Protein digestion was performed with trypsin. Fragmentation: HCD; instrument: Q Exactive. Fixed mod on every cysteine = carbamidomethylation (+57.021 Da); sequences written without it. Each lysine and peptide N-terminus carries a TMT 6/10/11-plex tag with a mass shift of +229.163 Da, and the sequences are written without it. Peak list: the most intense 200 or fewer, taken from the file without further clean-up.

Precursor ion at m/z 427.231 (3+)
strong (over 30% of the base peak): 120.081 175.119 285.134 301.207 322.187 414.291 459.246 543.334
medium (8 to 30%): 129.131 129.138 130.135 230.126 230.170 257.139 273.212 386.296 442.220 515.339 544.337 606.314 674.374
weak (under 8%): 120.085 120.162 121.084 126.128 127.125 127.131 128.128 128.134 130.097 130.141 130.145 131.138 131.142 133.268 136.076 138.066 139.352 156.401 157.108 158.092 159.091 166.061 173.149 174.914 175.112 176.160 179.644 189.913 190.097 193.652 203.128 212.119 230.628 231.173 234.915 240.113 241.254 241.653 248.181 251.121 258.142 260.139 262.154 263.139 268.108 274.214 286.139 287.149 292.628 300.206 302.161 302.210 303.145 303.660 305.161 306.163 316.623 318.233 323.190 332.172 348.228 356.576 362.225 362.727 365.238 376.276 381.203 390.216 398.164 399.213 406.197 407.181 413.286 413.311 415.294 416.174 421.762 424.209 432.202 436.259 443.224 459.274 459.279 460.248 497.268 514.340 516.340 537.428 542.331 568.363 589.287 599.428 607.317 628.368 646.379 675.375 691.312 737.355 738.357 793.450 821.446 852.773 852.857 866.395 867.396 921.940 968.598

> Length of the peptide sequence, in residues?
A total of 8 residues.

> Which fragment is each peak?
y1 +R at 175.119; y2 +F at 322.187; y3 +H at 459.246; y3^2+ at 230.126; y4 +F at 606.314; y4^2+ at 303.660; y5 +M at 737.355; y6 +E at 866.395; b1 +A at 301.207; b2 +I at 414.291; b3 +E at 543.334; b4 +M at 674.374; b5 +F at 821.446; y1-H2O at 157.108; y1-NH3 at 158.092; y2-NH3 at 305.161; y3-NH3 at 442.220; y4-NH3 at 589.287; a1 at 273.212; a2 at 386.296; a3 at 515.339; a4 at 646.379; a5 at 793.450; int FH-CO at 257.139; int FH at 285.134; int MFH at 416.174; int FHF at 432.202; immonium F at 120.081; whole tag at 230.170; tag reporter at 126.128; tag reporter at 127.125; tag reporter at 127.131; tag reporter at 128.128; tag reporter at 128.134; tag reporter at 129.131; tag reporter at 129.138; tag reporter at 130.135; tag reporter at 130.141; tag reporter at 130.145; tag reporter at 131.138; tag reporter at 131.142; immonium F 13C at 121.084; y3^2+ 13C at 230.628; whole tag 13C at 231.173; int FH-CO 13C at 258.142; a1 13C at 274.214; int FH 13C at 286.139; b1 13C at 302.210; y2-NH3 13C at 306.163; y2 13C at 323.190; b2 13C at 415.294; y3-NH3 13C at 443.224; y3 13C at 460.248; a3 13C at 516.340; b3 13C at 544.337; y4 13C at 607.317; b4 13C at 675.375; y5 13C at 738.357; y6 13C at 867.396

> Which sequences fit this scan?
AIEMFHFR
Match confidence: 99%

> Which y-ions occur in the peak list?
y1, y2, y3, y4, y5 and y6.

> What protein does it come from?
Acyl-coenzyme A thioesterase 11 (ACOT11, Q8WXI4), residues 266 to 273.

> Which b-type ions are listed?
b1, b2, b3, b4 and b5.